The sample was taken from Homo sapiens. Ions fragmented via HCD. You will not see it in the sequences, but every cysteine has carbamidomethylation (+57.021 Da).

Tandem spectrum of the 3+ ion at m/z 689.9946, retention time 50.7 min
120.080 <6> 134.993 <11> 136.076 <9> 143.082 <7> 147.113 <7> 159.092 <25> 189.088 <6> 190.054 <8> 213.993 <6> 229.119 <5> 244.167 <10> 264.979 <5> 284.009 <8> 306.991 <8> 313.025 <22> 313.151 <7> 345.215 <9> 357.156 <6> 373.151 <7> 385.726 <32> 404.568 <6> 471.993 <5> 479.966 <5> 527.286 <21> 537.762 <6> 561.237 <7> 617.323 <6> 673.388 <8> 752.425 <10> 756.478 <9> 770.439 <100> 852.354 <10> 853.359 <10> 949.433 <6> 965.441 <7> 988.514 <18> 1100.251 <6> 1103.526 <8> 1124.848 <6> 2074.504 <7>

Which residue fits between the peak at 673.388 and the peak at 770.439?
A residue mass of 97.053, that of proline (P), matches the observed gap of 97.051.

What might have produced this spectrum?
STWADYQLDSMPSQLTPK 99%

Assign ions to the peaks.
136.076 = Imm-Y, 147.113 = y(1), 159.092 = Imm-W, 189.088 = b(2), 229.119 = LD internal, 244.167 = y(2), 313.151 = PSQ internal, 345.215 = y(3), 357.156 = b(3)-18, 373.151 = WAD internal, 385.726 = y(7)(2+), 527.286 = PSQLT internal, 561.237 = b(5), 673.388 = y(6), 752.425 = y(7)-18, 770.439 = y(7), 852.354 = b(7), 853.359 = b(7)+i, 965.441 = b(8), 988.514 = y(9)

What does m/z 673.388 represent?
m/z 673.388 corresponds to y(6), i.e. the last 6 residues (SQLTPK), charge 1+.